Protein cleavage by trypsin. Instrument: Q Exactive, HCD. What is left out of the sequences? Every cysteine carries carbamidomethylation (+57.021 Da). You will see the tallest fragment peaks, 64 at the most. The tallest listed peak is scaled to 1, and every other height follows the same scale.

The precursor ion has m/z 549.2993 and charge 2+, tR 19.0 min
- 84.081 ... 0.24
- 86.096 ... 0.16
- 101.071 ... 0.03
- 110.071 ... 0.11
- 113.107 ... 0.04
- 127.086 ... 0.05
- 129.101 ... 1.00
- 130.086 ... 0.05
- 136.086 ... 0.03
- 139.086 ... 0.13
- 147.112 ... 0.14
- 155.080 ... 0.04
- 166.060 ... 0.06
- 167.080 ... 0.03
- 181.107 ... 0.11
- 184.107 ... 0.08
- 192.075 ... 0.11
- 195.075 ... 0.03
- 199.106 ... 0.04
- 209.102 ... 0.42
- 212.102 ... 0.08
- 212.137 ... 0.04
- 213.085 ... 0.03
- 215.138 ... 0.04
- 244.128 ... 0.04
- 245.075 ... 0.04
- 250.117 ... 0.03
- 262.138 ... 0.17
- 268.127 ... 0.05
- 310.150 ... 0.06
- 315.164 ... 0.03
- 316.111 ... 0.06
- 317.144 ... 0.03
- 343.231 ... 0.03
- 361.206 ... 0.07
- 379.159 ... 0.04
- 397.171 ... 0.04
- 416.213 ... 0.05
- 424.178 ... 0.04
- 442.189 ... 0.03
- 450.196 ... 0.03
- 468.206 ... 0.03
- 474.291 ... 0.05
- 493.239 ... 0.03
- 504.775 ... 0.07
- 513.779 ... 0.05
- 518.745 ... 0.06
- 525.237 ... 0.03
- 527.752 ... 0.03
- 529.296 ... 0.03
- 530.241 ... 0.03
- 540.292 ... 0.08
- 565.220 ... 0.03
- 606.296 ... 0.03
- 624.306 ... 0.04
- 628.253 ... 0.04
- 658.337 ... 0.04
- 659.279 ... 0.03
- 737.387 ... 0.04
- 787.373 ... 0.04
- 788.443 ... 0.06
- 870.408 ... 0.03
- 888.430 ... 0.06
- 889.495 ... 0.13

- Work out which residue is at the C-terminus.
  Residue: lysine (K).

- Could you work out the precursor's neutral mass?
  Take the m/z, subtract 1.00728, multiply what remains by 2, and you get 1096.584 Da.

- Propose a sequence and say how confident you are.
  AHTSQVLVDK, near certain, 99%

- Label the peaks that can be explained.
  {"y1 +K": 147.11, "y2 +D": 262.14, "y3 +V": 361.21, "y4 +L": 474.29, "y7 +SQV": 788.44, "y8 +T": 889.50, "y9(2+) +H": 513.78, "b2 +AH": 209.10, "b3 +T": 310.15, "b5 +SQ": 525.24, "b6 +V": 624.31, "b7 +L": 737.39, "y1-18": 129.10, "y1-17": 130.09, "y2-18": 244.13, "y9-18(2+)": 504.78, "b6-18": 606.30, "a2": 181.11, "p-18(2+)": 540.29, "int. SQV": 315.16, "int. TSQ": 317.14, "int. TSQV": 416.21, "K-17 immonium": 84.08, "L/I immonium": 86.10, "Q immonium": 101.07, "H immonium": 110.07}

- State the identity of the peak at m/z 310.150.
  m/z: 310.150 | Ion: b3 | Description: the first 3 residues (AHT), charge 1+

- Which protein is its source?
  Multifunctional protein CAD (CAD, P27708), residues 583 to 592.

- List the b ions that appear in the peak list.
  b2, b3, b5, b6 and b7.